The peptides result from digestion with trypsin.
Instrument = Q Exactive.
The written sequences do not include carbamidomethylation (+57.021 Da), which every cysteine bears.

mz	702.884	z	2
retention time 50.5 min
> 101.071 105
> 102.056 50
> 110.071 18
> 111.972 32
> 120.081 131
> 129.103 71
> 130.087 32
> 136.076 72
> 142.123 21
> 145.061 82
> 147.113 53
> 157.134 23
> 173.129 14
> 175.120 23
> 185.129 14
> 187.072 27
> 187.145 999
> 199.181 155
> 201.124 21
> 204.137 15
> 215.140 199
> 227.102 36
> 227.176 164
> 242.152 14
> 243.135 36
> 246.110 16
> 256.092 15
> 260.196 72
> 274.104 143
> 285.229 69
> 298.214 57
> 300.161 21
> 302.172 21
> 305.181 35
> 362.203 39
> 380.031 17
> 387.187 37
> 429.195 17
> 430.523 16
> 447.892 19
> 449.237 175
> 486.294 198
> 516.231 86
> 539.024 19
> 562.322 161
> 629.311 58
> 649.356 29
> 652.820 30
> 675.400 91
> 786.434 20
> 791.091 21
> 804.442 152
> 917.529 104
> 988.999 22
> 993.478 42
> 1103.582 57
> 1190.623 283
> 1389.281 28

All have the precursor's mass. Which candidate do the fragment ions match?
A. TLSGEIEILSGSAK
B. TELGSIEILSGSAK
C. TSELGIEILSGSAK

It's A: TLSGEIEILSGSAK.

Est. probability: 99%
Peak identities: {"a2": 187.15, "y12": 1190.62, "b2": 215.14, "y5": 449.24, "internal IL": 227.18, "y6": 562.32, "internal IL-28": 199.18, "y8": 804.44, "internal SGE": 274.10, "y9": 917.53, "y7": 675.40, "internal SG": 145.06, "y1-18": 129.10, "y11": 1103.58, "y1": 147.11, "immonium E": 102.06, "y4": 362.20, "internal LSGE": 387.19, "internal EI": 243.14, "y3": 305.18, "y1-17": 130.09, "internal GE": 187.07, "y2-17": 201.12, "b3": 302.17, "y8-18": 786.43, "internal GEIE": 429.20, "internal SGE-18": 256.09}